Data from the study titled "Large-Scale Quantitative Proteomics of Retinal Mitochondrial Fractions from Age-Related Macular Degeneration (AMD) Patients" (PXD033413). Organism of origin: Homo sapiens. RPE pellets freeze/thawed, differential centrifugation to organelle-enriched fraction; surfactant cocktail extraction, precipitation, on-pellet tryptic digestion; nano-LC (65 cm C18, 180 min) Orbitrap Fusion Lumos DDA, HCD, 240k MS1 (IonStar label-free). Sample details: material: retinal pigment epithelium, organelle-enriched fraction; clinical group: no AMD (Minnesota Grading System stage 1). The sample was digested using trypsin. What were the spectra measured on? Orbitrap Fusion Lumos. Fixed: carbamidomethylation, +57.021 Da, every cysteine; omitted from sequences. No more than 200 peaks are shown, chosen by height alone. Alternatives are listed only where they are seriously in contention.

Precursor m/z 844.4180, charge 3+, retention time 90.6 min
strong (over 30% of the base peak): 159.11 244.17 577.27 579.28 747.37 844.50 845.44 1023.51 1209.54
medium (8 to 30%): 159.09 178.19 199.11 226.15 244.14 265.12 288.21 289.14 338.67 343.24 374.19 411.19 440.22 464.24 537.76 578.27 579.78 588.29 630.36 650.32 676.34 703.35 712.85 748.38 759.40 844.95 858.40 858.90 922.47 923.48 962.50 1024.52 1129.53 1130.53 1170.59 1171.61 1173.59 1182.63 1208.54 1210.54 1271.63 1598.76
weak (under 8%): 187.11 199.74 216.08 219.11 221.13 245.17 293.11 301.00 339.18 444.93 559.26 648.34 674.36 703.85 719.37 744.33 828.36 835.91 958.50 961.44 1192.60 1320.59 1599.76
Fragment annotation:
y2 +PK	244.17
y3 +V	343.24
y5 +WT	630.36
y6 +E	759.40
y7 +Y	922.47
y8 +T	1023.51
y9 +F	1170.59
y10 +T	1271.63
y13 +PTE	1598.76
b2 +SV	187.11
y2-H2O	226.15
y9-NH3^2	577.27
a2	159.11
PPSAS internal	440.22
PSASHV internal	579.28
imm W	159.09
y2 13C	245.17
y7 13C	923.48
y8 13C	1024.52
y13 13C	1599.76
Leading candidate: SVPPSASHVAPTETFTYEWTVPK, very likely, 90%
Modifications: none; Elemental formula: C117H171N27O36; Calculated monoisotopic mass: 2530.2380 Da; Precursor mass error: -2.3 ppm; Share of listed intensity explained: 32%; Backbone bonds with an ion: 10 of 22; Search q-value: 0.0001; Organism: Homo sapiens; Neutral mass: 2530.232 Da